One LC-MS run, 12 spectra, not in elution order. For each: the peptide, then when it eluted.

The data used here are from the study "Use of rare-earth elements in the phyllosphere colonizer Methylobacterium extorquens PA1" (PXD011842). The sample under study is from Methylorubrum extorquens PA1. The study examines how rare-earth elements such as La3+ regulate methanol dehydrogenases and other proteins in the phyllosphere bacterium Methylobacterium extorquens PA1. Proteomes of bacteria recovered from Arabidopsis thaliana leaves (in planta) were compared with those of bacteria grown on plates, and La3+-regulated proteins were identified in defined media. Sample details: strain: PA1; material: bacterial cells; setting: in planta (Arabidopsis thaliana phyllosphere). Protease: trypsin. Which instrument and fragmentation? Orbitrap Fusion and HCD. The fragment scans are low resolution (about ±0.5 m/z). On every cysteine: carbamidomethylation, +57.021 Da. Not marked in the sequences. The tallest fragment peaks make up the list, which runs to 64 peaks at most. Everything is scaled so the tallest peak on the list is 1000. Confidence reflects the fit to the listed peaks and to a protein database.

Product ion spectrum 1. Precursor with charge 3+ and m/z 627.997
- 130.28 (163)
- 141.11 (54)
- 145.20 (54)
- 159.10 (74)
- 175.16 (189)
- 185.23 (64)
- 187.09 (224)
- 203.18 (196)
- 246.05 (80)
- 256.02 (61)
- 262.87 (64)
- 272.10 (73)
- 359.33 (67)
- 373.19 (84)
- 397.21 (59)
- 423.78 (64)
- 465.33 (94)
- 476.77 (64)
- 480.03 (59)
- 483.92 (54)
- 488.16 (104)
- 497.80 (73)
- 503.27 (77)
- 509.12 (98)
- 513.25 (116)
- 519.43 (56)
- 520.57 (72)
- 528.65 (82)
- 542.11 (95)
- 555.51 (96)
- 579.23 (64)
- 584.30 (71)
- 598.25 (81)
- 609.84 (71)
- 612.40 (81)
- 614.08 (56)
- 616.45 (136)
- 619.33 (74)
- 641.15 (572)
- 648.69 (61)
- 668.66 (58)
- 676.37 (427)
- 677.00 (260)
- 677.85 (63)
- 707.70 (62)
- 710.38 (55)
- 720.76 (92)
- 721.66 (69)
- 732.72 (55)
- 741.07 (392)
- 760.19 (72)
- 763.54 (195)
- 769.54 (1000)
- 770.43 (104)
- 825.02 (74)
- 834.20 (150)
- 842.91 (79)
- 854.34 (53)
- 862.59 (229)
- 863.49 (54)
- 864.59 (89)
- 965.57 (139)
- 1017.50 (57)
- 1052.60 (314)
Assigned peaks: 175.16 y1, 555.51 y10²⁺, 612.40 y11²⁺, 641.15 y12²⁺, 676.37 y13²⁺, 741.07 y14²⁺, 769.54 y15²⁺, 834.20 y16²⁺, 862.59 y17²⁺, 159.10 b2, 710.38 y6-NH3, 141.11 b2-H2O, 584.30 b7-H2O
Best hit: ASGEGEAGNAVVIAVRPER - almost certain, 99%
tR = 42.0 min

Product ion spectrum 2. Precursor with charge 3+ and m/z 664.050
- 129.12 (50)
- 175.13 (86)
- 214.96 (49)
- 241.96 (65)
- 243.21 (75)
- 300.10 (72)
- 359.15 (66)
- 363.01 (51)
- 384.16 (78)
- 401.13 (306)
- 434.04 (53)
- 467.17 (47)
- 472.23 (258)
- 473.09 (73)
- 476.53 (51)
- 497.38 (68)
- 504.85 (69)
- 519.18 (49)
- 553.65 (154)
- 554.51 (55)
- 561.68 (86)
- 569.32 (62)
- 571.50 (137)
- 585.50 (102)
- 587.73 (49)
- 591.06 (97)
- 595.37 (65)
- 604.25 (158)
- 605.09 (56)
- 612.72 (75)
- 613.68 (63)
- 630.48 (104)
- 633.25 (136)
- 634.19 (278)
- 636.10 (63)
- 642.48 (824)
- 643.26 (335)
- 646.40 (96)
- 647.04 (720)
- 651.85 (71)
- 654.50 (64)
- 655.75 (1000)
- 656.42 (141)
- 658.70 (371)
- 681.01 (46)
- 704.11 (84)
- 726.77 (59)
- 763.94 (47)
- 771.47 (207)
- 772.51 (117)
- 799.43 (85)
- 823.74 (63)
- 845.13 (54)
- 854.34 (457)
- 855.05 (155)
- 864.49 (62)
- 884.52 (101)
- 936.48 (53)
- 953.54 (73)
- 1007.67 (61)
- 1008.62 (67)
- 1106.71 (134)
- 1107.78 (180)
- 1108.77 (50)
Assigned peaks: 175.13 y1, 401.13 y3, 472.23 y4, 585.50 y5, 642.48 y6, 771.47 y7, 884.52 y8, 854.34 y15²⁺, 1007.67 b9, 1106.71 b10, 553.65 b10²⁺, 384.16 y3-NH3, 473.09 y4 isotope, 772.51 y7 isotope
Best hit: LGIPLREVEVLEGIAPER - almost certain, 99%
tR = 83.4 min

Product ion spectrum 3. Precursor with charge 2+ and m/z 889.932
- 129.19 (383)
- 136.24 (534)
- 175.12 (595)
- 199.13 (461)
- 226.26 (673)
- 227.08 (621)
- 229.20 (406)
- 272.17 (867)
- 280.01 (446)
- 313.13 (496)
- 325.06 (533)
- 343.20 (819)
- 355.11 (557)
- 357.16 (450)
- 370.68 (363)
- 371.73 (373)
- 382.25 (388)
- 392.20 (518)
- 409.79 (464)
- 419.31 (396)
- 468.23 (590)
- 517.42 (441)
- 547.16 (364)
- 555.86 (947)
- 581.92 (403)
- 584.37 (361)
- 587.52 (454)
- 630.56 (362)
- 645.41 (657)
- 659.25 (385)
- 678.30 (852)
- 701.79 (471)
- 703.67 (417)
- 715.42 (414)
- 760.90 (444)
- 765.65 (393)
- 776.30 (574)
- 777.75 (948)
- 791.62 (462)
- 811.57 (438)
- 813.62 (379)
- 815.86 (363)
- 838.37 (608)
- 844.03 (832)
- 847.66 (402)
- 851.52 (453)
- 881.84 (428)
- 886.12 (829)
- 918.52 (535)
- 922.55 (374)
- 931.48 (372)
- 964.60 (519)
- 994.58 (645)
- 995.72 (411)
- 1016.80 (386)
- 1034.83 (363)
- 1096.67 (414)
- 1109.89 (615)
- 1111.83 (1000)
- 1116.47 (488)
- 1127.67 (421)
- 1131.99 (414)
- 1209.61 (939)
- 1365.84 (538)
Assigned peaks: 175.12 y1, 272.17 y2, 645.41 y5, 776.30 y6, 994.58 y8, 1209.61 y10, 1365.84 y12, 343.20 b4, 995.72 y8 isotope
Best hit: AAAEAGVNTFAMELMPR - almost certain, 99%
tR = 82.2 min

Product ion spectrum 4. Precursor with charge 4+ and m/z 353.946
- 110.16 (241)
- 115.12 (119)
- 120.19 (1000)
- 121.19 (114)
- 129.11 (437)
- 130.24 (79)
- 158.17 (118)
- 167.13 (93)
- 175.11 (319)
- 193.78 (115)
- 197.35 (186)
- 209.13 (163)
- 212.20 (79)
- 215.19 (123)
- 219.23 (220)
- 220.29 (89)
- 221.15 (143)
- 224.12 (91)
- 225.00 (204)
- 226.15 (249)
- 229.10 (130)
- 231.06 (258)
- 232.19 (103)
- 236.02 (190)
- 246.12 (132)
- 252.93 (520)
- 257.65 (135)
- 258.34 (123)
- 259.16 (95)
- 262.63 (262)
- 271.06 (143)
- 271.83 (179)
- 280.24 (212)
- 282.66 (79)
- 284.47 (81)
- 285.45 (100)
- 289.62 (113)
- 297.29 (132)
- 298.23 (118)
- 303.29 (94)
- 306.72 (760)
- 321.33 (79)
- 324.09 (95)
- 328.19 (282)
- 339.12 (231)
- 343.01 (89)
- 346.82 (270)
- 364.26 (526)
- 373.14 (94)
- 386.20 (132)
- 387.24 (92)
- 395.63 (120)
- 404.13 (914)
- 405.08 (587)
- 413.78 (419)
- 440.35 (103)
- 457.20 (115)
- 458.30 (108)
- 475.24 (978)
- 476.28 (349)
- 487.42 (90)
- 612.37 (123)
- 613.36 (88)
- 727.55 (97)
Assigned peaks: 175.11 y1, 246.12 y2, 404.13 y4, 475.24 y5, 306.72 y6²⁺, 364.26 y7²⁺, 413.78 y8²⁺, 487.42 y9²⁺, 226.15 b2, 339.12 b3, 229.10 y2-NH3, 386.20 y4-H2O, 457.20 y5-H2O, 209.13 b2-NH3, 321.33 b3-H2O, 110.16 H immonium, 120.19 F immonium, 476.28 y5 isotope
Best hit: PKITFVDHAGTAR - almost certain, 99%
tR = 24.4 min

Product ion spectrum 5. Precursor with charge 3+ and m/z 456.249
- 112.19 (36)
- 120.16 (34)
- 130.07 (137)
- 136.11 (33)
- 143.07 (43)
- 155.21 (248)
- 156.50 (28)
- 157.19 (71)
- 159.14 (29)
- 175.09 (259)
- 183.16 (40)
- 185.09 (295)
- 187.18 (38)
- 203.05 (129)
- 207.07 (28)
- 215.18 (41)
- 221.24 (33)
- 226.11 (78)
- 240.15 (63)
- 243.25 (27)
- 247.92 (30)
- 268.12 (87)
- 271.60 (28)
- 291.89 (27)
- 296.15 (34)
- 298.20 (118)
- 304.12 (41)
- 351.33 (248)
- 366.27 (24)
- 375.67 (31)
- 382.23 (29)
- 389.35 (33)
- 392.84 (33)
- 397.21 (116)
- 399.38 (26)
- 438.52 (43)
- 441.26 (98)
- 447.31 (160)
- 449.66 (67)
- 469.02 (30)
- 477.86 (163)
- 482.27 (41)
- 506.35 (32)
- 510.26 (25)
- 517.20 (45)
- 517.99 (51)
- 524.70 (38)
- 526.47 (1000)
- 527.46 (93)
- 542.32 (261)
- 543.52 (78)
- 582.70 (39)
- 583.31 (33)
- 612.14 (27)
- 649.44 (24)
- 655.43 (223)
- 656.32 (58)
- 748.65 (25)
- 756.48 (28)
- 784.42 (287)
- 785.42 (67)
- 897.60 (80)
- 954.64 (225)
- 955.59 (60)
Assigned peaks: 175.09 y1, 304.12 y2, 441.26 y3, 542.32 y4, 655.43 y5, 784.42 y6, 392.84 y6²⁺, 897.60 y7, 954.64 y8, 477.86 y8²⁺, 526.47 y9²⁺, 351.33 y9³⁺, 203.05 b2, 583.31 b6, 157.19 y1-H2O, 185.09 b2-H2O, 298.20 b3-H2O, 543.52 y4 isotope, 656.32 y5 isotope, 785.42 y6 isotope, 955.59 y8 isotope
Best hit: TTLPGIELTHER - almost certain, 99%
tR = 46.5 min

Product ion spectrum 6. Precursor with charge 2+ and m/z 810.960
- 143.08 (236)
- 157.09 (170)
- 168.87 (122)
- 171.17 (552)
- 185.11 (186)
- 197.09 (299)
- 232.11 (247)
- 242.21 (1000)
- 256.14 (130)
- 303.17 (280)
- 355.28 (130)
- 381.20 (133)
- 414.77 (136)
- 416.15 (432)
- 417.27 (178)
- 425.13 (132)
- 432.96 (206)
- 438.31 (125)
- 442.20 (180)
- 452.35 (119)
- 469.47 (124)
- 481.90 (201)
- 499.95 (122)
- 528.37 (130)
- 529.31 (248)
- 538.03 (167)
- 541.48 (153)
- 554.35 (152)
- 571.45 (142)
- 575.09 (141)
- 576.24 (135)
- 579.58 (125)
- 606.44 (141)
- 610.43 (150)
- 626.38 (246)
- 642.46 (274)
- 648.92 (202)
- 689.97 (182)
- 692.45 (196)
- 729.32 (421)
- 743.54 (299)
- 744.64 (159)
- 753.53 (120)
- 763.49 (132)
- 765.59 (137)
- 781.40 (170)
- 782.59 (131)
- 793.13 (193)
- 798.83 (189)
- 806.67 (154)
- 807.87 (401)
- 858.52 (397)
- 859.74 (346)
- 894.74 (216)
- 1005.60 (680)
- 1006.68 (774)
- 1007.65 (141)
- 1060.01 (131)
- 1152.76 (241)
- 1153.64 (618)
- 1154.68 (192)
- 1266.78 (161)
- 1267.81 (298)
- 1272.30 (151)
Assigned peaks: 232.11 y2, 303.17 y3, 416.15 y4, 529.31 y5, 642.46 y6, 743.54 y7, 858.52 y8, 1005.60 y9, 1152.76 y10, 1266.78 y11, 171.17 b2, 242.21 b3, 355.28 b4, 763.49 b7, 157.09 y1-H2O, 452.35 b5-NH3, 143.08 a2, 744.64 y7 isotope
Best hit: VAALNFFDTLIIAGR - almost certain, 99%
tR = 105.6 min

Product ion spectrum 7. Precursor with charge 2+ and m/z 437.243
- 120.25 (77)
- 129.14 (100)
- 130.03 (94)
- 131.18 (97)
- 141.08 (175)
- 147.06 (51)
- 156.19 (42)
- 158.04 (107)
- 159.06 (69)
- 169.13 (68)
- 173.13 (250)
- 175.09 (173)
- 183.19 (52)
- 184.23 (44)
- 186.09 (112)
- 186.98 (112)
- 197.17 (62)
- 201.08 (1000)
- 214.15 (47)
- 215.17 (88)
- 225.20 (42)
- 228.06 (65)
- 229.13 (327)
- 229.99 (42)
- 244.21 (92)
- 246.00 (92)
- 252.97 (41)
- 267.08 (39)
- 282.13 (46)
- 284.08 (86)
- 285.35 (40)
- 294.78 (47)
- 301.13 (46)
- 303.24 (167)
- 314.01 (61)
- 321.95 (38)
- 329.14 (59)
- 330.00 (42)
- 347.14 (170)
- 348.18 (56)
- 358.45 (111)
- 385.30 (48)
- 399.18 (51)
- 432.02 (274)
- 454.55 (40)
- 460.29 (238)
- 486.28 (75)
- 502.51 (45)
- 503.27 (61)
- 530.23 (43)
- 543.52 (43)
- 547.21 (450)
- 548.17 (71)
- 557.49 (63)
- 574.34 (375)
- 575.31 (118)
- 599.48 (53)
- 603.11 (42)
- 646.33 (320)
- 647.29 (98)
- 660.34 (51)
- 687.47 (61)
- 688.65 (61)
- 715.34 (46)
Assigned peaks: 175.09 y1, 246.00 y2, 347.14 y3, 460.29 y4, 574.34 y5, 687.47 y6, 186.98 b2, 158.04 y1-NH3, 228.06 y2-H2O, 229.13 y2-NH3, 329.14 y3-H2O, 282.13 b3-H2O, 575.31 y5 isotope
Best hit: ADINLTAR - almost certain, 99%
tR = 31.6 min

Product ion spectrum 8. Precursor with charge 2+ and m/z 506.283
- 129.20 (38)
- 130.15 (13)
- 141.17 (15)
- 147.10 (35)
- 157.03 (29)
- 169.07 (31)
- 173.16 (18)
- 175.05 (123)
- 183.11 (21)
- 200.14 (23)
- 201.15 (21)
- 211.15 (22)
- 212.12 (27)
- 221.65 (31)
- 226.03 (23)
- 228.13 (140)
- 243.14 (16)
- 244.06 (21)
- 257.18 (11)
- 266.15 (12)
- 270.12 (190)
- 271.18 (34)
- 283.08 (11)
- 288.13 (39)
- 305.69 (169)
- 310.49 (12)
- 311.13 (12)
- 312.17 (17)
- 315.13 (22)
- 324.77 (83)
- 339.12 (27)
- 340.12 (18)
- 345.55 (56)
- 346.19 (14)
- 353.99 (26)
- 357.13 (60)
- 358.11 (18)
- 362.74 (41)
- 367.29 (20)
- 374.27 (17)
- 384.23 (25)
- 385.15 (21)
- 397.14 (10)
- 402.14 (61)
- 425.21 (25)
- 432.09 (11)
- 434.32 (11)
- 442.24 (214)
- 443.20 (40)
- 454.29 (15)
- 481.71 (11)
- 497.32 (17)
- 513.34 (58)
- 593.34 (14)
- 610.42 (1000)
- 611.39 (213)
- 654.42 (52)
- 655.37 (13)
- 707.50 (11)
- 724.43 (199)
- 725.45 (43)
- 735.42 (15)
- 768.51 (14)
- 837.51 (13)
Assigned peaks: 442.24 y4, 513.34 y5, 610.42 y6, 305.69 y6²⁺, 724.43 y7, 362.74 y7²⁺, 288.13 b3, 402.14 b4, 425.21 y4-NH3, 270.12 b3-H2O, 384.23 b4-H2O, 147.10 a2, 175.05 y1 or b2, 443.20 y4 isotope, 611.39 y6 isotope, 725.45 y7 isotope
Best hit: SSLNPAPAVR - almost certain, 99%
tR = 28.2 min

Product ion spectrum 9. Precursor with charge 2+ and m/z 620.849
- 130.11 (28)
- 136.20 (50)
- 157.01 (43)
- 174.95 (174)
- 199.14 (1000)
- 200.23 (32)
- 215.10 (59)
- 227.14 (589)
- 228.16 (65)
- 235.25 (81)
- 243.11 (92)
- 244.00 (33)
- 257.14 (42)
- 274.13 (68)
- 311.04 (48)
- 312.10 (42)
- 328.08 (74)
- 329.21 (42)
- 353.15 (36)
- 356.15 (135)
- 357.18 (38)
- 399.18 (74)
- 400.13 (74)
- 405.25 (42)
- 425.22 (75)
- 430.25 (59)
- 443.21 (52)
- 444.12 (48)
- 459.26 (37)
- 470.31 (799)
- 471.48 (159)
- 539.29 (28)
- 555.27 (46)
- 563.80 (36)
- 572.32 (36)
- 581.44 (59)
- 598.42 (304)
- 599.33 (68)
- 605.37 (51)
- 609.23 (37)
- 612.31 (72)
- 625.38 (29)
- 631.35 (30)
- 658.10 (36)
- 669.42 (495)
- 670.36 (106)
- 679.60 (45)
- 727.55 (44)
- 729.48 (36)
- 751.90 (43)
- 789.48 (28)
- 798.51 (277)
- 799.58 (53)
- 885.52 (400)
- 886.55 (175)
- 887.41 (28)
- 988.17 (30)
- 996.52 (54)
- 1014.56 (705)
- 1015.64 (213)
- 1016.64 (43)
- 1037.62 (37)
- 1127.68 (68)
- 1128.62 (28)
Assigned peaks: 174.95 y1, 274.13 y2, 470.31 y4, 598.42 y5, 669.42 y6, 798.51 y7, 885.52 y8, 1014.56 y9, 1127.68 y10, 227.14 b2, 356.15 b3, 572.32 b5, 257.14 y2-NH3, 581.44 y5-NH3, 996.52 y9-H2O, 425.22 b4-H2O, 625.38 b6-H2O, 199.14 a2, 357.18 b3 isotope, 471.48 y4 isotope, 599.33 y5 isotope, 670.36 y6 isotope, 799.58 y7 isotope, 886.55 y8 isotope, 1015.64 y9 isotope, 1128.62 y10 isotope
Best hit: ILESEAQPVVR - almost certain, 99%
tR = 38.8 min

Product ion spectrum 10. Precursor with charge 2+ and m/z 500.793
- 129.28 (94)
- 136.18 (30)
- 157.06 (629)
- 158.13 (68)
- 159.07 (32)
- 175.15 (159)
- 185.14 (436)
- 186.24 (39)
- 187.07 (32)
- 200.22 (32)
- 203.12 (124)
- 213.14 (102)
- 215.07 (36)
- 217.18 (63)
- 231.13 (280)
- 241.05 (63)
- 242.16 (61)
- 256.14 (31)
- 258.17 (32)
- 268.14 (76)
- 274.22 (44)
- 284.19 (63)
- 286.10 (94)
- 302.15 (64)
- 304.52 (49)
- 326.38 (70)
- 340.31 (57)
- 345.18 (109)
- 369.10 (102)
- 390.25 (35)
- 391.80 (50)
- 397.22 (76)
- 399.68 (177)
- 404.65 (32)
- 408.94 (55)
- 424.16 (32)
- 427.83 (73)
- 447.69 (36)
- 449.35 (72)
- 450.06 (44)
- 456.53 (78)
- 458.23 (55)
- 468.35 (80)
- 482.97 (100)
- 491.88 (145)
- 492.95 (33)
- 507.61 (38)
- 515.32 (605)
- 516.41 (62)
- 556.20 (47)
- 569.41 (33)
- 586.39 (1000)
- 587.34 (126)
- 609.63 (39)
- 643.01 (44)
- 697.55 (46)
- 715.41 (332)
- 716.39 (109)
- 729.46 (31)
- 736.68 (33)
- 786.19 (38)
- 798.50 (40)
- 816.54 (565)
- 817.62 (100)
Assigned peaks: 175.15 y1, 274.22 y2, 345.18 y3, 515.32 y5, 586.39 y6, 715.41 y7, 816.54 y8, 185.14 b2, 286.10 b3, 256.14 y2-H2O, 569.41 y6-NH3, 268.14 b3-H2O, 397.22 b4-H2O, 468.35 b5-H2O, 157.06 a2, 491.88 prec-H2O²⁺, 516.41 y5 isotope, 587.34 y6 isotope, 716.39 y7 isotope, 817.62 y8 isotope
Best hit: ALTEAGLAVR - almost certain, 99%
tR = 40.7 min

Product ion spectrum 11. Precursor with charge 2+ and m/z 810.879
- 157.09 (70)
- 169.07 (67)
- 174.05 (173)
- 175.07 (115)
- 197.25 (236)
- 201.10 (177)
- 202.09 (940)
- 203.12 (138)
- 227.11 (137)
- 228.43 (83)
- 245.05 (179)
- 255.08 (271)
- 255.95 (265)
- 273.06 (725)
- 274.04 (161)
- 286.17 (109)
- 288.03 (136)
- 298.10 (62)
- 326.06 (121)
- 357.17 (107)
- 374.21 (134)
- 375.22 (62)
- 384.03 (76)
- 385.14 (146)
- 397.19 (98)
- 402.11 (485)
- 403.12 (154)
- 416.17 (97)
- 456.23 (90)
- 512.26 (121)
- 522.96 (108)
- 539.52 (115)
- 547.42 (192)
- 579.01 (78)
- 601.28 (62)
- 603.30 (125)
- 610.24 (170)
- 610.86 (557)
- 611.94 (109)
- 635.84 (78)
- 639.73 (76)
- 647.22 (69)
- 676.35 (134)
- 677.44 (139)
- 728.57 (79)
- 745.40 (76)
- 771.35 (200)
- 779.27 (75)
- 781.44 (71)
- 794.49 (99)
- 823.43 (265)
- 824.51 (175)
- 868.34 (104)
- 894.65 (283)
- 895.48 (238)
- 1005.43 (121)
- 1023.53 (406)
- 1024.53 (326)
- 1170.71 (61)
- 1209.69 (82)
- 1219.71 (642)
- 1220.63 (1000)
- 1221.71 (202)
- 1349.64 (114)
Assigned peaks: 547.42 y5, 676.35 y6, 823.43 y7, 894.65 y8, 1023.53 y9, 512.26 y9²⁺, 1219.71 y11, 610.24 y11²⁺, 202.09 b2, 273.06 b3, 402.11 b4, 157.09 y1-H2O, 357.17 y3-H2O, 1005.43 y9-H2O, 601.28 y11-H2O²⁺, 255.08 b3-H2O, 384.03 b4-H2O, 385.14 b4-NH3, 781.44 b8-NH3, 174.05 a2, 245.05 a3, 374.21 a4, 403.12 b4 isotope, 824.51 y7 isotope, 1024.53 y9 isotope
Best hit: NSAEPVEAFEGDTVR - almost certain, 99%
tR = 51.6 min

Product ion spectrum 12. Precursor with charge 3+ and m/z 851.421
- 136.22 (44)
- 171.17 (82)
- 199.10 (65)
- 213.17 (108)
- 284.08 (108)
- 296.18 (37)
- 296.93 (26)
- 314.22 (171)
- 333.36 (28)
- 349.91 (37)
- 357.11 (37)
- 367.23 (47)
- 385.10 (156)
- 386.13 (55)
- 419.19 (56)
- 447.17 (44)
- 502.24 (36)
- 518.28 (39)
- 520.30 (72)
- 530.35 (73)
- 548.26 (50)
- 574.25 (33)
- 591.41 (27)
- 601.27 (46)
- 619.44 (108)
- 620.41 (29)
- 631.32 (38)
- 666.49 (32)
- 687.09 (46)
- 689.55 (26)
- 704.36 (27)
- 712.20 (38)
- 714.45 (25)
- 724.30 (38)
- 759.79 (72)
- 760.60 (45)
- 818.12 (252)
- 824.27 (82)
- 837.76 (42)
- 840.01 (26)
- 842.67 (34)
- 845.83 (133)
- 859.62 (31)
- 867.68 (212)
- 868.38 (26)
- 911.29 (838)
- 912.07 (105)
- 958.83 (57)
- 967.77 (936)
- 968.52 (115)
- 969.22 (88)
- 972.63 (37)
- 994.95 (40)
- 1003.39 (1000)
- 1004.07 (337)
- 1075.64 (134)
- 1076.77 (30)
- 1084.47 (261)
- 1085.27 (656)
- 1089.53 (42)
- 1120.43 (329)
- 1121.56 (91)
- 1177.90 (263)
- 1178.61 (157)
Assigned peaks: 419.19 y3, 1075.64 y9, 824.27 y14²⁺, 867.68 y15²⁺, 911.29 y16²⁺, 967.77 y17²⁺, 1003.39 y18²⁺, 1084.47 y19²⁺, 1120.43 y20²⁺, 1177.90 y21²⁺, 818.12 y22³⁺, 199.10 b2, 314.22 b3, 385.10 b4, 548.26 b5, 619.44 b6, 296.18 b3-H2O, 367.23 b4-H2O, 530.35 b5-H2O, 601.27 b6-H2O, 714.45 b7-H2O, 171.17 a2, 845.83 prec-H2O³⁺, 136.22 Y immonium, 386.13 b4 isotope, 620.41 b6 isotope, 1076.77 y9 isotope
Best hit: TPDAYAISSEAQSRPEPYGIMLR - almost certain, 99%
tR = 66.7 min